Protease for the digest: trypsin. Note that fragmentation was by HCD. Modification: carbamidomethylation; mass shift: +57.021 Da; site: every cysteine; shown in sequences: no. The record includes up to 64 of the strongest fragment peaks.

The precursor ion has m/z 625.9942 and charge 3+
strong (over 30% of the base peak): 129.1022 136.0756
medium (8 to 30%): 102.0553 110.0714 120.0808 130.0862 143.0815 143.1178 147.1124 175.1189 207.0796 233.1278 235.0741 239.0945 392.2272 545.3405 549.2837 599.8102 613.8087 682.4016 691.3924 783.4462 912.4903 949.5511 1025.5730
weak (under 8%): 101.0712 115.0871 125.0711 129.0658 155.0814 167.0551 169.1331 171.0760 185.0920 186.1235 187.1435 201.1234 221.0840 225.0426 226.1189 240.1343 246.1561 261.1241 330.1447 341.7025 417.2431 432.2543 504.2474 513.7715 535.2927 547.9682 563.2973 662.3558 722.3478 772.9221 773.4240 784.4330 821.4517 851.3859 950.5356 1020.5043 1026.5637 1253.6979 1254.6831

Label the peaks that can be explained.
102.0553	imm E
110.0714	imm H
129.1022	y1-18
130.0862	y1-17
136.0756	imm Y
147.1124	y1
171.0760	b2-64
207.0796	a2
235.0741	b2
341.7025	y5^2
392.2272	y6^2
432.2543	y3
504.2474	internal-PYKD
545.3405	y4
547.9682	y13^3
682.4016	y5
691.3924	y11^2
772.9221	y12^2
773.4240	y12^2+i
783.4462	y6
821.4517	y13^2
912.4903	y7
1025.5730	y8

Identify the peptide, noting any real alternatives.
1. M(ox)SPYKDILETHLREK (99%)